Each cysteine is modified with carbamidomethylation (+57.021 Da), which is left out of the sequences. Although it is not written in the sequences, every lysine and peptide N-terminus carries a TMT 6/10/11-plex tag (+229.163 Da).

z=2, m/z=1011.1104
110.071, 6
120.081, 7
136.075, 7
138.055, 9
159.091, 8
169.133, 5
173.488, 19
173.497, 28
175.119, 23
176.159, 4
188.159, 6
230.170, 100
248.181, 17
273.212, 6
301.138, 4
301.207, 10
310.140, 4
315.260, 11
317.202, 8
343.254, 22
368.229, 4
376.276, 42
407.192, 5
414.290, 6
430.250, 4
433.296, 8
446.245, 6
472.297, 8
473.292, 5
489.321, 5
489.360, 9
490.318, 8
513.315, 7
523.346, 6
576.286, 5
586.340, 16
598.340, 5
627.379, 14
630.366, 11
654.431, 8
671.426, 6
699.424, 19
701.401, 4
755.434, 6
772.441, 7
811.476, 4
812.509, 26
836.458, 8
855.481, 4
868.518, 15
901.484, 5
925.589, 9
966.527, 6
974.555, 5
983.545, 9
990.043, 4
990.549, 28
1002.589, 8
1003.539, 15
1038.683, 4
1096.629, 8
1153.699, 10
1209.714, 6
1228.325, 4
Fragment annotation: 376.28 = y1 +K, 490.32 = y2 +N, 627.38 = y3 +H, 755.43 = y4 +Q, 868.52 = y5 +L, 983.55 = y6 +D, 1096.63 = y7 +L, 1209.71 = y8 +L, 343.25 = b1 +L, 472.30 = b2 +E, 586.34 = b3 +N, 699.42 = b4 +L, 812.51 = b5 +L, 925.59 = b6 +L, 1038.68 = b7 +L, 1153.70 = b8 +D, 473.29 = y2-17, 966.53 = y6-17, 315.26 = a1, 671.43 = a4, 1002.59 = precursor-17^2+, 110.07 = imm H, 230.17 = tag ion
Peptide call: LENLLLLDLQHNK
Reliability: secure
Precursor mass error: -1.2 ppm; Bonds covered: 12 of 12; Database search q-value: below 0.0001; Source protein: Proline and arginine rich end leucine rich repeat protein (PRELP, A0A8D0N186); Protein positions: 236-248; Observed mass: 2020.206 Da; Residues the ladder does not order: none

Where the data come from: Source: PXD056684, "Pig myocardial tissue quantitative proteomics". Organism: Sus scrofa domesticus. Protease: trypsin. Instrument and fragmentation method: Orbitrap Fusion, HCD.